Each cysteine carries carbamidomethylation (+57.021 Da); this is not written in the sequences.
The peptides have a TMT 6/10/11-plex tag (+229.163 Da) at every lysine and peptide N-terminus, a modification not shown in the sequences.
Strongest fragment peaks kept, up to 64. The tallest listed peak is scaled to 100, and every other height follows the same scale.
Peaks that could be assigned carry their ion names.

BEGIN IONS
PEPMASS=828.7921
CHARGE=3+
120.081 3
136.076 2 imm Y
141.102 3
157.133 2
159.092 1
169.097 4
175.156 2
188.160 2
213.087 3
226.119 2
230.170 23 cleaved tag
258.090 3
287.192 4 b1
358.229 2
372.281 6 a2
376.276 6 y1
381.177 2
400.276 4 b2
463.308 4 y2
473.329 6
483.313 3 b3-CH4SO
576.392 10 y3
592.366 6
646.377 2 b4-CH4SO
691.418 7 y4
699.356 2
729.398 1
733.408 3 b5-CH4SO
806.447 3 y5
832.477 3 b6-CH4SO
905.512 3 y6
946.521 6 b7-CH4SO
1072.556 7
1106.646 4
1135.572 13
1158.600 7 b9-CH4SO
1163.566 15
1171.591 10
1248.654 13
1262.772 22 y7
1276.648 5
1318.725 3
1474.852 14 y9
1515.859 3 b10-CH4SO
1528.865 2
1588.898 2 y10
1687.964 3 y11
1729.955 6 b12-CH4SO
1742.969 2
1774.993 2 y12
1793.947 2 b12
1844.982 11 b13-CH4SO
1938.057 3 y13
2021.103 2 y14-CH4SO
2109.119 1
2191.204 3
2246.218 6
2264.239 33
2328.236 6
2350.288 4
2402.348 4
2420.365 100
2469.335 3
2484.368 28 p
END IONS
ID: GLM[Oxidation]YSVNPN[Deamidated]KVDDLSK (confident)
PTMs: oxidation on M3 and deamidation on N9; Mass error: -0.2 ppm; Protein match: Gastrokine-1 (GKN1, Q9NS71); Taxon: Homo sapiens

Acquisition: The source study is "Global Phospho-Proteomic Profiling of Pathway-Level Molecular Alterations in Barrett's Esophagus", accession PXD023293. The sample analysed here came from Homo sapiens. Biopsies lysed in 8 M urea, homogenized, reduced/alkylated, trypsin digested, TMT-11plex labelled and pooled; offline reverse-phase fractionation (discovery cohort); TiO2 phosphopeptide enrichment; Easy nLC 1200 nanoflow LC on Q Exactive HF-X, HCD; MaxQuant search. Experimental condition: material: esophageal biopsy; multiplexed: Barrett's esophagus, paired adjacent normal and non-Barrett's control biopsies. Proteolysis was carried out with trypsin. The instrument in this experiment was Q Exactive HF-X. The peak lists were processed by MaxQuant, which moves fragments of known charge to their 1+ m/z.